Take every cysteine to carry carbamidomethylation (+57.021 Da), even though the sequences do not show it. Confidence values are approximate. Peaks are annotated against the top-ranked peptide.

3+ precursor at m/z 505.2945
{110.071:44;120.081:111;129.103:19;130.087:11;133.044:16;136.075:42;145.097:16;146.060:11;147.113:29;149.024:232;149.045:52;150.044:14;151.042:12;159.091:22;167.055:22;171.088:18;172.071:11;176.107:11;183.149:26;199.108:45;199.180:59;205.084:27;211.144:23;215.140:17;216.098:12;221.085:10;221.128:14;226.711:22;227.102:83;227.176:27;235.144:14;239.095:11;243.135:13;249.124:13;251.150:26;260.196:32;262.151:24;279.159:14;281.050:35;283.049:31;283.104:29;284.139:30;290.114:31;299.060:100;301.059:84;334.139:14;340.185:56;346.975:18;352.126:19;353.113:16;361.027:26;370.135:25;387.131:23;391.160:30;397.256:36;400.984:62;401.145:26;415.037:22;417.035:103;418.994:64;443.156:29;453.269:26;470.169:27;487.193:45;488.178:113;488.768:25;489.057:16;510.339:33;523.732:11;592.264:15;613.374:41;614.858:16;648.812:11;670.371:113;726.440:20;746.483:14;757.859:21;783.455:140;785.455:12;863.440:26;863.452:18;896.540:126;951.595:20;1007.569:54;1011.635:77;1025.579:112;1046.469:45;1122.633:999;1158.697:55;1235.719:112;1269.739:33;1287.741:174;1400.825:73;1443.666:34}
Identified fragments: [(1007.57, "y8+"), (176.11, "b3++"), (670.37, "b5+"), (783.46, "b6+"), (896.54, "b7+"), (136.08, "Imm-Y")]
Assignment: RPPRYLLSARER [high]
Theoretical neutral mass: 1512.8637 Da | Bond coverage: 5 of 11 | Source protein: Beta-1,4-mannosyl-glycoprotein 4-beta-N-acetylglucosaminyltransferase (MGAT3, Q09327) | Location: 147-158 | Measured neutral mass: 1512.862 Da | Order not shown by the fragments: R1-P3, S8-R12

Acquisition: The biological source of the sample is Homo sapiens. Recorded for this sample: material: cell lysate immunoprecipitate; genotype: USP20-Flag overexpression; treatment: anti-Flag (USP20-Flag) pull-down. Peptides were generated by digestion with trypsin. The instrument used was Orbitrap Exploris 480. Fragments with a clear isotope pattern were recalculated as singly charged ions.